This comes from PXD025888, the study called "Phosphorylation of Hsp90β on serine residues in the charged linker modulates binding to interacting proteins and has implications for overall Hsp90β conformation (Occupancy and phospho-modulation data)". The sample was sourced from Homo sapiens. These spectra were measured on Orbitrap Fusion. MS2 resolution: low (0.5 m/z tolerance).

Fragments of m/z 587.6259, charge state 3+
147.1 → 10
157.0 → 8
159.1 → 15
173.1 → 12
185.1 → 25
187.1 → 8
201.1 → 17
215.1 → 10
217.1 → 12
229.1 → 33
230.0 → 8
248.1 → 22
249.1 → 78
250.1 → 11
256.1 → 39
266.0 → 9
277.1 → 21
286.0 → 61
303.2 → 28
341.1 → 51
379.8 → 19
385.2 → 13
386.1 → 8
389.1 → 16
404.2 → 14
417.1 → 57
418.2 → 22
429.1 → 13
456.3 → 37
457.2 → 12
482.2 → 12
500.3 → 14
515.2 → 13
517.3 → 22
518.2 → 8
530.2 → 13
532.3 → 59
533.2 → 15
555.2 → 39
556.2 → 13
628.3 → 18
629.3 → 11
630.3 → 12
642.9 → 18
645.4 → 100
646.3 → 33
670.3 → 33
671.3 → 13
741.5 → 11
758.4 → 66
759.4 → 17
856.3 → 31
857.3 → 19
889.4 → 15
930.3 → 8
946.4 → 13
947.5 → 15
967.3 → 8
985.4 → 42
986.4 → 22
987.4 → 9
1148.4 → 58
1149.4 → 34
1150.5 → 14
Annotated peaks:
m/z 185.1: y(1)
m/z 256.1: y(2)
m/z 385.2: y(3)
m/z 456.3: y(4)
m/z 555.2: y(5)
m/z 670.3: y(6)
m/z 856.3: y(7)
m/z 985.4: y(8)
m/z 1148.4: y(9)
m/z 642.9: y(10)²⁺
m/z 277.1: b(2)
m/z 967.3: y(8)-H2O
m/z 249.1: a(2)
m/z 429.1: y(7)²⁺ or y(10)³⁺
m/z 159.1: immonium W
m/z 457.2: y(4) 13C
m/z 556.2: y(5) 13C
m/z 671.3: y(6) 13C
m/z 857.3: y(7) 13C
m/z 986.4: y(8) 13C
m/z 1149.4: y(9) 13C
First choice: YLAEK(+8.01)YEWDVAEAR(+10.01)
Probability: 0.99
Other candidates: none close
Modified residues: a heavy SILAC label on K5 and a heavy SILAC label on R14
Mass error: +1.3 ppm
Share of listed intensity explained: 38%
From protein: Elongation factor 2 (EEF2, P13639)
Species: Homo sapiens
Precursor neutral mass: 1759.856 Da
Stretches of unproven order: Y1-L2, A3-E4